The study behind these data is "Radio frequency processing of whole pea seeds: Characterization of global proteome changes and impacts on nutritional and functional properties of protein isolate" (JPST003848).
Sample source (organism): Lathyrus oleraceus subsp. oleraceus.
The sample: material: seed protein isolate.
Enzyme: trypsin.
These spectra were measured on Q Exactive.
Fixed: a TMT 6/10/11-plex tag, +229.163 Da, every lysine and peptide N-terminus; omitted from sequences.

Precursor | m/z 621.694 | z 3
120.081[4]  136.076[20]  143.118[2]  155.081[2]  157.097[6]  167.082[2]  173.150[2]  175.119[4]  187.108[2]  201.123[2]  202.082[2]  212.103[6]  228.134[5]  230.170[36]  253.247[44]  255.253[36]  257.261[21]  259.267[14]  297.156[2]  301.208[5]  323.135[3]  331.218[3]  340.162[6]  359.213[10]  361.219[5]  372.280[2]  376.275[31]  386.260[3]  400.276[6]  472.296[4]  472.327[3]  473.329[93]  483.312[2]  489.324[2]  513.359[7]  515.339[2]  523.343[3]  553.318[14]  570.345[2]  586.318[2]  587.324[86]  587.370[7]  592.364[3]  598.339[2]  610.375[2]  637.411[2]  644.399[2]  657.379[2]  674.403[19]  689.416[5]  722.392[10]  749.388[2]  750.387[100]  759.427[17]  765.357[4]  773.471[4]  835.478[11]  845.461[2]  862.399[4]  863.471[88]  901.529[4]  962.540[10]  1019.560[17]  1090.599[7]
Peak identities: 376.275 is y(1) +K, 473.329 is y(2) +P, 587.370 is y(3) +N, 674.403 is y(4) +S, 773.471 is y(5) +V, 901.529 is y(7) +GA, 359.213 is b(1) +E, 472.296 is b(2) +L, 587.324 is b(3) +D, 750.387 is b(4) +Y, 863.471 is b(5) +L, 962.540 is b(6) +V, 1019.560 is b(7) +G, 1090.599 is b(8) +A, 570.345 is y(3)-NH3, 657.379 is y(4)-NH3, 845.461 is b(5)-H2O, 331.218 is a(1), 722.392 is a(4), 835.478 is a(5), 157.097 is internal VG, 187.108 is internal VS, 202.082 is internal SN, 212.103 is internal NP, 228.134 is internal VGA, 136.076 is imm(Y), 230.170 is cleaved tag
Potential peptides:
#1 ELDYLVGAVSNPK, 0.99
Modifications: only the fixed ones | Calculated monoisotopic mass: 1862.0555 Da | Cleavages seen: 12 of 12 | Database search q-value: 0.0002 | From protein: Phosphoglycerate kinase (KIW84_010284, A0A9D5BBA5) | Precursor neutral mass: 1862.060 Da | Stretches of unproven order: none